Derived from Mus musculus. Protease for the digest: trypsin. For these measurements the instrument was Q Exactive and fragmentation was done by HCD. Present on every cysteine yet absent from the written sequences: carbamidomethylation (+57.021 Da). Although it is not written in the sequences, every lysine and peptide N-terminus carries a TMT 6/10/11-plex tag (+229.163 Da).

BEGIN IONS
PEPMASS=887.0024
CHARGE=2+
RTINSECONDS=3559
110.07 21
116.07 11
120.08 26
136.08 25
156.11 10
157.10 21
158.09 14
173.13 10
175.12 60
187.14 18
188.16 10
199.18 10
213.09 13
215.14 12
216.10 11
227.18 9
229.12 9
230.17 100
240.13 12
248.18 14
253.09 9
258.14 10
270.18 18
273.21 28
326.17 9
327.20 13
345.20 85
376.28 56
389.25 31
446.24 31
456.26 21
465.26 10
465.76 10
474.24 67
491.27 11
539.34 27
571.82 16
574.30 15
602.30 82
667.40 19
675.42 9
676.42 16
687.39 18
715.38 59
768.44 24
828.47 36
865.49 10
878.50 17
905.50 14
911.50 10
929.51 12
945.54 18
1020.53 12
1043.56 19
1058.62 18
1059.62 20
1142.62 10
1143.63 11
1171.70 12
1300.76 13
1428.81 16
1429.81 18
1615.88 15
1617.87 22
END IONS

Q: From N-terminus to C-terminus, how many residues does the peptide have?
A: Its length is 13 residues.

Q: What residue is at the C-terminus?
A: R, arginine.

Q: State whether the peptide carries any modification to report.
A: None to report.

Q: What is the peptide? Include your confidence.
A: DEQLLTNVLETLR 99%

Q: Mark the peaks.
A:
- y1, 175.12
- y3, 389.25
- y8, 945.54
- y9, 1058.62
- y10, 1171.70
- y12, 1428.81
- b1, 345.20
- b2, 474.24
- b3, 602.30
- b4, 715.38
- b5, 828.47
- b6, 929.51
- b7, 1043.56
- b8, 1142.62
- y1-NH3, 158.09
- b6-H2O, 911.50
- a2, 446.24
- a3, 574.30
- a4, 687.39
- LT-CO internal, 187.14
- LL-CO internal, 199.18
- LT internal, 215.14
- TN internal, 216.10
- LL internal, 227.18
- NVL internal, 327.20
- whole tag, 230.17
- y9+i, 1059.62
- b8+i, 1143.63
- y12+i, 1429.81

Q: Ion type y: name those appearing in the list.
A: y1, y3, y8, y9, y10 and y12.

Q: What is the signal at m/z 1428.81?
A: That peak, m/z 1428.81, is y12: the last 12 residues (EQLLTNVLETLR), charge 1+.

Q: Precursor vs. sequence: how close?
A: Theory gives m/z 887.0014; the error is then +1.1 ppm.